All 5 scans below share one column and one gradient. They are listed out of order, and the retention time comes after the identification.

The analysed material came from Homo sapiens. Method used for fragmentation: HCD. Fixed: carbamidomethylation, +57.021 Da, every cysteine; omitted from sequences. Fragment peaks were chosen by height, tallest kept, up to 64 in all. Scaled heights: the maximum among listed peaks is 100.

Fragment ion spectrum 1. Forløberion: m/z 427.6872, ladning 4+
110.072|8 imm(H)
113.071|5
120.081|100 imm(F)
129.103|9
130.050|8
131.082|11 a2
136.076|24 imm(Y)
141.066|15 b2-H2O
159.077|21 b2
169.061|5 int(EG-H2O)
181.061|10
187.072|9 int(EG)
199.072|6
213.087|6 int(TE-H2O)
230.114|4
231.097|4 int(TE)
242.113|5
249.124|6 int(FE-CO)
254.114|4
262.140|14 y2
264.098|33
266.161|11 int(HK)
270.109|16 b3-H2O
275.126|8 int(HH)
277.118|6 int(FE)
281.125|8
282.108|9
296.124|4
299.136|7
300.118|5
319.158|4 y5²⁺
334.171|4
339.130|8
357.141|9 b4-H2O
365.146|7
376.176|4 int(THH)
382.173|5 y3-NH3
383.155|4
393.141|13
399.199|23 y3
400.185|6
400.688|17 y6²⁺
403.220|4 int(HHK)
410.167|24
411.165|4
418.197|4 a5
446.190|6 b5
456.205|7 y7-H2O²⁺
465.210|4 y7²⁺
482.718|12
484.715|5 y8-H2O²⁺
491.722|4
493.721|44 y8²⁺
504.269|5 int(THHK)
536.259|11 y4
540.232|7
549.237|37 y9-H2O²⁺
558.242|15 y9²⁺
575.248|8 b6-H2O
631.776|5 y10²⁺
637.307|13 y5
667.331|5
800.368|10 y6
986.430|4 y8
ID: GTESAFEGEYTHHKD
How sure: 0.99
Recorded at 30.6 min

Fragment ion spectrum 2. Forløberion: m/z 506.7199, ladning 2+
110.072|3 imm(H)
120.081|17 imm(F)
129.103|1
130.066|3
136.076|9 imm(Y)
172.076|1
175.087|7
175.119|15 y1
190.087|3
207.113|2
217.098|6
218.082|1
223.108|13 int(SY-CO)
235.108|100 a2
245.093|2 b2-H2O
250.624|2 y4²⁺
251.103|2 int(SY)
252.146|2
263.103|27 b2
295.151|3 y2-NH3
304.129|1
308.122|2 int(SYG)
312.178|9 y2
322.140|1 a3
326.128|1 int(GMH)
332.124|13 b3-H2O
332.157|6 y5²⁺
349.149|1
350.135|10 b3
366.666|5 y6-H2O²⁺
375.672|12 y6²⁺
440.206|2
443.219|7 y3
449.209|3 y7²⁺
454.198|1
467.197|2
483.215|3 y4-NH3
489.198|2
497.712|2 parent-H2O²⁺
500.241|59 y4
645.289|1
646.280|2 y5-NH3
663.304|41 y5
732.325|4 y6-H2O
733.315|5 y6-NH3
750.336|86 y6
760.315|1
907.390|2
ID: DFSYGMHR
How sure: 0.99
Recorded at 32.7 min

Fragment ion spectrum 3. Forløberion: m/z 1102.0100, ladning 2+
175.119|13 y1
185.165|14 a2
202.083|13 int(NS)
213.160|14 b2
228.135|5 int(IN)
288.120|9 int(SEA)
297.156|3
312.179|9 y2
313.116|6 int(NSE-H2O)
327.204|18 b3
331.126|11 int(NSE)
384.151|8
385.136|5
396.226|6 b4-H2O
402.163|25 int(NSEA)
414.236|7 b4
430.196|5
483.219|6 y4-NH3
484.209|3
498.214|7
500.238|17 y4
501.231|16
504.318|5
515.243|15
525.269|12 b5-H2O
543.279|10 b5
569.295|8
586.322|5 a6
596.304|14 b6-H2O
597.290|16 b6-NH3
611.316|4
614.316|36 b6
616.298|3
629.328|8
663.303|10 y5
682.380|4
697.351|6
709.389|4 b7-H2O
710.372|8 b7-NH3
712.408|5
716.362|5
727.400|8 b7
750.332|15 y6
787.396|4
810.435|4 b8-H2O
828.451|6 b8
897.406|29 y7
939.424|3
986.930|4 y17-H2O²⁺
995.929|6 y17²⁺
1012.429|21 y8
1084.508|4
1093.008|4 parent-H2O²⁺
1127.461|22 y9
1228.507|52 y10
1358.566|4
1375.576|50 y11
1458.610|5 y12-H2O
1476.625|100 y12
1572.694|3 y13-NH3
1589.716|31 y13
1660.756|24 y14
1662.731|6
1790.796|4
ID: VINSEAITFTDDFSYGMHR
How sure: 0.99
Recorded at 48.9 min

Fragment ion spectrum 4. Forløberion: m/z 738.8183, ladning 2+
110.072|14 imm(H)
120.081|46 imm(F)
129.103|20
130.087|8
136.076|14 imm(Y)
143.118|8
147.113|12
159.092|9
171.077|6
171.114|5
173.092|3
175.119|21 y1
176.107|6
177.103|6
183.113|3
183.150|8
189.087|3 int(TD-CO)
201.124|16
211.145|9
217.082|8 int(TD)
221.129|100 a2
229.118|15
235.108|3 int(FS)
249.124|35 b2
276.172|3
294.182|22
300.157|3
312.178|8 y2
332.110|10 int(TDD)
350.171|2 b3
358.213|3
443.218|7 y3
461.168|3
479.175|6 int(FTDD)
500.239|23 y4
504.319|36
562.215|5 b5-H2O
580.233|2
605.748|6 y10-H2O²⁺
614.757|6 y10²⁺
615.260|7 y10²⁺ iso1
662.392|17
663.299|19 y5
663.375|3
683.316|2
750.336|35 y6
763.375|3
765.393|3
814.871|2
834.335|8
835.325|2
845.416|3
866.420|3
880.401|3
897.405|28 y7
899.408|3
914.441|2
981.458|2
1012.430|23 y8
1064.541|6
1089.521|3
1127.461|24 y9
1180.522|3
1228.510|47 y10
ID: TFTDDFSYGMHR
How sure: 0.99
Recorded at 56.9 min

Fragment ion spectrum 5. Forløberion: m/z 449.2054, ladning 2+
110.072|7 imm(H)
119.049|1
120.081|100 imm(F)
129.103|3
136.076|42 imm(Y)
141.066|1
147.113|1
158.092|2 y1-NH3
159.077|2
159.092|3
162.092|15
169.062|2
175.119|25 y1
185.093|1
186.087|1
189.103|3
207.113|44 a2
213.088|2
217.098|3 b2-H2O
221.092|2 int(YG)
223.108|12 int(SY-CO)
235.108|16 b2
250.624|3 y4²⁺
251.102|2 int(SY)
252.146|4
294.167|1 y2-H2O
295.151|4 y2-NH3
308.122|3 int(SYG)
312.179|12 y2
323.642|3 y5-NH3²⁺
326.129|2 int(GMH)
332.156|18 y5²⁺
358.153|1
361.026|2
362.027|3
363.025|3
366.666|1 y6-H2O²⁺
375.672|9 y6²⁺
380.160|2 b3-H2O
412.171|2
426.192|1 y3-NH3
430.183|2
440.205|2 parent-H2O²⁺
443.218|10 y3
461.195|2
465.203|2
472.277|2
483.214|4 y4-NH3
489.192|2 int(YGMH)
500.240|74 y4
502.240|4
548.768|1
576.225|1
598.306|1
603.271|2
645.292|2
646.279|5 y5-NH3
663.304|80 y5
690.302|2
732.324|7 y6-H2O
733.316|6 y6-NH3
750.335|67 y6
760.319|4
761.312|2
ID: FSYGMHR
How sure: 0.99
Recorded at 30.5 min